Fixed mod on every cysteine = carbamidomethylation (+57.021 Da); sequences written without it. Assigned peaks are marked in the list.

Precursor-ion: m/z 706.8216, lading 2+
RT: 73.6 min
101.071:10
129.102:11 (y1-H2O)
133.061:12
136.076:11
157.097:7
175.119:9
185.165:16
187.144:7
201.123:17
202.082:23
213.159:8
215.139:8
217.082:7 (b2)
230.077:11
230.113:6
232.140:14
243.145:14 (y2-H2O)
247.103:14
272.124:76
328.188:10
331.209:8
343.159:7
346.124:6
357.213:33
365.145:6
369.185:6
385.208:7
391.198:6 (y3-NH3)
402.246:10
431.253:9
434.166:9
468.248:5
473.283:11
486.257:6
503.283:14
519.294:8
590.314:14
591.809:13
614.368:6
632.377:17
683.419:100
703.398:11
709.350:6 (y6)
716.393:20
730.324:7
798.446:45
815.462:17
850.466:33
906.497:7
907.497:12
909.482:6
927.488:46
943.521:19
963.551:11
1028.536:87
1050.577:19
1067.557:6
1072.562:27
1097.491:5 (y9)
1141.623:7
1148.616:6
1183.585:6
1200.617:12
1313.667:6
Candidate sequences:
1. TDVDCISDVFNK | 0.90
Error: -0.2 ppm | Share of listed intensity explained: 5% | Bonds covered: 3 of 11 | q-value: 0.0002 | Observed mass: 1411.629 Da
Probable co-eluting peptide: VGDITEDPIAAVGR (2+), giving 157.097 (b2); 175.119 (y1); 232.140 (y2); 272.124 (b3); 331.209 (y3); 385.208 (b4); 402.246 (y4); 473.283 (y5); 486.257 (b5); 683.419 (y7); 730.324 (b7); 798.446 (y8); 927.488 (y9); 1028.536 (y10); 1141.623 (y11); 1313.667 (y13)

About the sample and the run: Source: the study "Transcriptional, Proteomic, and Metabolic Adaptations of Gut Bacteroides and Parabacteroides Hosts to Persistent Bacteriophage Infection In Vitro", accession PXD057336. The proteins had been digested by trypsin. The instrument in this experiment was Orbitrap Exploris 480; ions were fragmented by HCD.